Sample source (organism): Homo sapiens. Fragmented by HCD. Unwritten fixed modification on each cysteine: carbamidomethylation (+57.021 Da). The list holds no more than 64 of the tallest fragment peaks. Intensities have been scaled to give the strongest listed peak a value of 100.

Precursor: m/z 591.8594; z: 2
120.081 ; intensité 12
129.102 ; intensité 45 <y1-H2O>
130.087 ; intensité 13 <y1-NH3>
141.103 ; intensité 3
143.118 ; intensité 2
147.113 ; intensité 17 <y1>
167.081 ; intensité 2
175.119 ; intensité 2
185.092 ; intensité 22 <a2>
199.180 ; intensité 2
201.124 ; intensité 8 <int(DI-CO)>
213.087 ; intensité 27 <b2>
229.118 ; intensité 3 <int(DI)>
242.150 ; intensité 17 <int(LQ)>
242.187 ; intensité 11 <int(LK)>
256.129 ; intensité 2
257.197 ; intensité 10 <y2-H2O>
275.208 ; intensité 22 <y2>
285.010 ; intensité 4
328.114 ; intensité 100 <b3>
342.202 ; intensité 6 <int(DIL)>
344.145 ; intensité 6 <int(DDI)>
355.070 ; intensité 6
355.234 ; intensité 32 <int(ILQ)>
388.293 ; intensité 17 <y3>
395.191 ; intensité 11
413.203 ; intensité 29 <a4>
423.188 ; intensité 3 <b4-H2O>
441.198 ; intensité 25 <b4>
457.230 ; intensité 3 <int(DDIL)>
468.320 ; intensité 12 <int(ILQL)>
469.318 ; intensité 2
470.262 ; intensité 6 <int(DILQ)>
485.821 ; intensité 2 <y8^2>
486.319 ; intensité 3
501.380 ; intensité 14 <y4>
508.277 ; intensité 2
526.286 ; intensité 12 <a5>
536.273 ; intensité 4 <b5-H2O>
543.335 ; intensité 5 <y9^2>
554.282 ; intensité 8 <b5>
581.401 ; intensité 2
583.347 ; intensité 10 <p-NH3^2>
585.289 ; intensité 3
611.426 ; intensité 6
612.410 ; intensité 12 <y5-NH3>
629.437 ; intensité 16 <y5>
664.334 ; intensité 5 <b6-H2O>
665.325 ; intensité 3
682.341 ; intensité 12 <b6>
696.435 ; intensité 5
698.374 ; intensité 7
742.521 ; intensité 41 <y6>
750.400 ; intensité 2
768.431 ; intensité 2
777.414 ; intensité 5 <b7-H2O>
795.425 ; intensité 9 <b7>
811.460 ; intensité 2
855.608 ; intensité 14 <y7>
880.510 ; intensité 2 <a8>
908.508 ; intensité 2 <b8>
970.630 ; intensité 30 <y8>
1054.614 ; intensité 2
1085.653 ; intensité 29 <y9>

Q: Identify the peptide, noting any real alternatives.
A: PDDILQLLKK [confident, 99%]

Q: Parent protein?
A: Dipeptidase 2 (DPEP2, Q9H4A9), residues 296 to 305 (other genes whose proteins hold it: 1).

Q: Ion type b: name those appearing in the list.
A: b2, b3, b4, b5, b6, b7 and b8.